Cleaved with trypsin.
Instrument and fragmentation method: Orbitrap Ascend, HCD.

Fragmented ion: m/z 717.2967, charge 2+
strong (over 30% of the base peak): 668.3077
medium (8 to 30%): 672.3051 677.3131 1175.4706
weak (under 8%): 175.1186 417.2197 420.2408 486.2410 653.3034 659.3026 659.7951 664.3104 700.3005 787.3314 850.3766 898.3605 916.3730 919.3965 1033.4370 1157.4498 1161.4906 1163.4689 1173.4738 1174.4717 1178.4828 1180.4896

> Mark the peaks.
y1 +R at 175.1186; y4 +GGQ at 417.2197; b1 +[+304.2071]-D at 420.2408; b3 +ED at 664.3104; b5 +GE at 850.3766; y5-H3PO4 at 486.2410; y7-H3PO4 at 672.3051; y8-H3PO4 at 787.3314; y9-H3PO4 at 916.3730; b6-H3PO4 at 919.3965; b8-H3PO4 at 1033.4370; b9-H3PO4 at 1161.4906; p-H3PO4++ at 668.3077

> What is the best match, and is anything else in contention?
[+304.2071]-DEDGES[+79.9663]GGQR
Reliability: 99%

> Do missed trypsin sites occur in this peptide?
No, none.

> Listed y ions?
y1 and y4.

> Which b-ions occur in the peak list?
b1, b3 and b5.